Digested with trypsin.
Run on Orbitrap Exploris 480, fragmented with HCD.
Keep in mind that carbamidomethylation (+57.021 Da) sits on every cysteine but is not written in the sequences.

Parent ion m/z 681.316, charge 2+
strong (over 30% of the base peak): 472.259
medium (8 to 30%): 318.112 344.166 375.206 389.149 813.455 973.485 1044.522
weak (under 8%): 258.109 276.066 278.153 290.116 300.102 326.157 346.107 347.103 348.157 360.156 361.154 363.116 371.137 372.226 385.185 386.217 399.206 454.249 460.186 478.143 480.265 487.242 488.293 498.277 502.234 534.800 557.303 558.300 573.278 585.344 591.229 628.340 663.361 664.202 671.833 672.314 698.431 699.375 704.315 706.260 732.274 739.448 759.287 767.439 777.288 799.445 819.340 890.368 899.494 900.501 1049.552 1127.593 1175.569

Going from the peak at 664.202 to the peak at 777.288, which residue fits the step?
The peaks are 113.086 apart, matching leucine or isoleucine (L/I) with residue mass 113.084.

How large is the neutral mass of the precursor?
From (m/z − 1.00728) × 2 we get 1360.617 Da.

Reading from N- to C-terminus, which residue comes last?
The residue is lysine (K).

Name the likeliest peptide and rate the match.
ADMACDLLPPMK
P(correct): 99%
Lower-ranked matches: none found

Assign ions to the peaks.
int(CD) 276.066
y2 278.153
a3 290.116
b3-H2O 300.102
b3 318.112
int(ACD) 347.103
a4 361.154
int(MAC) 363.116
b4-H2O 371.137
y3 375.206
b4 389.149
y4-H2O 454.249
int(ACDL) 460.186
y4 472.259
int(DMAC) 478.143
y8++ 487.242
int(CDLL) 502.234
y5 585.344
b6 664.202
precursor-H2O++ 672.314
y6 698.431
b7-H2O 759.287
b7 777.288
y7 813.455
b8 890.368
y8 973.485
y9 1044.522
y10 1175.569

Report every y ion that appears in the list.
y2, y3, y4, y5, y6, y7, y8, y9 and y10.